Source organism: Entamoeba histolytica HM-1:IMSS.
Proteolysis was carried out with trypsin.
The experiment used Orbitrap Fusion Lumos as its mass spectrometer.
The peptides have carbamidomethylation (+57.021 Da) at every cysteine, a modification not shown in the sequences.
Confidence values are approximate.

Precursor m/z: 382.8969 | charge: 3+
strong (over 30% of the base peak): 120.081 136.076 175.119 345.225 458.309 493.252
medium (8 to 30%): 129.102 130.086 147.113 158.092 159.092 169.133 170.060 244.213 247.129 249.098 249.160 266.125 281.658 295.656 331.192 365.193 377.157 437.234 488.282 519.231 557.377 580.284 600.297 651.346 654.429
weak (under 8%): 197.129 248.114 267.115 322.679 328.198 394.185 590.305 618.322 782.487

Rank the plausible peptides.
- VQHQPVLGLR | 0.99

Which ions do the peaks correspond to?
175.119	y1
345.225	y3
458.309	y4
557.377	y5
654.429	y6
782.487	y7
365.193	b3
493.252	b4
247.129	b4²⁺
590.305	b5
295.656	b5²⁺
158.092	y1-NH3
328.198	y3-NH3
169.133	PV-CO internal
197.129	PV internal
266.125	QH internal
394.185	QHQ internal

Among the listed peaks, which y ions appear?
y1, y3, y4, y5, y6 and y7.

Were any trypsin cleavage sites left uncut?
Zero.

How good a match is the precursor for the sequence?
theoretical_mz=382.8963; error=+1.7 ppm.

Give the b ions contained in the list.
b3, b4 and b5.